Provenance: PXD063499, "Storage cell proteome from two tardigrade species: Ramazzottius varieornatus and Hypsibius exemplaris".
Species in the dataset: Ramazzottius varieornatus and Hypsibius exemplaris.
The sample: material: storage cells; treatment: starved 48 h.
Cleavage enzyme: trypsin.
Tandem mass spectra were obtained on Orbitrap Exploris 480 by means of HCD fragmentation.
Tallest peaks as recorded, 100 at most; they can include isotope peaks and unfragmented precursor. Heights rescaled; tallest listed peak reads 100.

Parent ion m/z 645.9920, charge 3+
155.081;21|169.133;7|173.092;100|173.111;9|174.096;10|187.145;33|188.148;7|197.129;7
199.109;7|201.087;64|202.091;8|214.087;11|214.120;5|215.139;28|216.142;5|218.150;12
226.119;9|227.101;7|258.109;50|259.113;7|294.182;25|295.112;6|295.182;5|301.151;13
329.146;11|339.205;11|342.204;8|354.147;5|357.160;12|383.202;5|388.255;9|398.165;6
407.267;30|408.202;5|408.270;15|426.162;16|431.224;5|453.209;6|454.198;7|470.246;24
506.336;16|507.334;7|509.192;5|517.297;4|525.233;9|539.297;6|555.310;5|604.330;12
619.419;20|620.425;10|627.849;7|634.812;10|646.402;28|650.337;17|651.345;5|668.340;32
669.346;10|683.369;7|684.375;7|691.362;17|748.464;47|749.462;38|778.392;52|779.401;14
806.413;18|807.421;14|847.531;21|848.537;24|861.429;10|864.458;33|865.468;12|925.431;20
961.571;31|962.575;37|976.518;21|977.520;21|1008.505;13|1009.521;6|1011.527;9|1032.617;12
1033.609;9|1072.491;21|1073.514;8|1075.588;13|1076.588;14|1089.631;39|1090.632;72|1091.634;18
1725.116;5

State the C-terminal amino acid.
Lysine, K.

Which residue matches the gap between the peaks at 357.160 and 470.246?
A gap of 113.086 fits leucine or isoleucine (L/I), residue mass 113.084.

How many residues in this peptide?
Residue count: 18.

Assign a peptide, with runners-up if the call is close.
  MPQLPTPVFM[+15.9949]SSSEGLAK (near certain, 99%)

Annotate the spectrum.
* 218.150 = y2 +AK
* 388.255 = y4 +GL
* 517.297 = y5 +E
* 604.330 = y6 +S
* 691.362 = y7 +S
* 778.392 = y8 +S
* 925.431 = y9 +M[+15.9949]
* 1072.491 = y10 +F
* 634.812 = y12(2+) +PV
* 357.160 = b3 +MPQ
* 470.246 = b4 +L
* 668.340 = b6 +PT
* 864.458 = b8 +PV
* 1011.527 = b9 +F
* 861.429 = y9-64
* 1008.505 = y10-64
* 453.209 = b4-17
* 650.337 = b6-18
* 651.345 = b6-18 M+1
* 669.346 = b6 M+1
* 779.401 = y8 M+1
* 865.468 = b8 M+1
Likely co-fragmented peptide: AEGANVELVLFK [z=2] - b2 201.087, b3 258.109, y2 294.182, b4 329.146, y3 407.267, y4 506.336, y5 619.419, y6 748.464, y7 847.531, y8 961.571, y10 1089.631